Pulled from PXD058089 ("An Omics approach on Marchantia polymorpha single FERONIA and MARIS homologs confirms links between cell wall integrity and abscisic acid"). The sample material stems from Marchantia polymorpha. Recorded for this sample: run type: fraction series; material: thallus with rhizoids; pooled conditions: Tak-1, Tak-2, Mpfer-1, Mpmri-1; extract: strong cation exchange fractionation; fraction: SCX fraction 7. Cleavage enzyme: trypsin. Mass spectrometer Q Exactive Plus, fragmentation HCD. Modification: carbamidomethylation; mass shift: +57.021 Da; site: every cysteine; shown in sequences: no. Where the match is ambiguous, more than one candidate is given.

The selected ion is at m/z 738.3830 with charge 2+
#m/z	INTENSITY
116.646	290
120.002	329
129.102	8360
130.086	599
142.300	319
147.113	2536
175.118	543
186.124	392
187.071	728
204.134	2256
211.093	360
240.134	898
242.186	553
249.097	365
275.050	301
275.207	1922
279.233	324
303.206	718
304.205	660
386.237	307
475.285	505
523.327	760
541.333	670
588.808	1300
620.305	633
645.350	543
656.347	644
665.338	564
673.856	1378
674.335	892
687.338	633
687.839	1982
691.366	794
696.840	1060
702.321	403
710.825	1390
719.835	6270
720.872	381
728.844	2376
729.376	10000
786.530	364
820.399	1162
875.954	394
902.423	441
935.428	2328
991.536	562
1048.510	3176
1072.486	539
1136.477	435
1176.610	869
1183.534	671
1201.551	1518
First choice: EGLKLDESEAEKK - 99%
PTMs: none
Elemental formula: C62H106N16O25
Theoretical neutral mass: 1474.7515 Da
Intensity explained: 62%
Bonds covered: 10 of 12
Residues the ladder does not order: S8-E9, A10-E11
Annotation:
129.102 → y1-H2O
130.086 → y1-NH3
147.113 → y1
187.071 → b2
242.186 → internal LK
275.207 → y2
386.237 → y3-H2O
475.285 → y4
523.327 → b5-H2O
541.333 → b5
588.808 → y10++
645.350 → y11++
665.338 → b12++
673.856 → y12++
674.335 → y6-NH3
691.366 → y6
729.376 → precursor-H2O++
820.399 → y7
935.428 → y8
1048.510 → y9
1176.610 → y10
1183.534 → b11-H2O
1201.551 → b11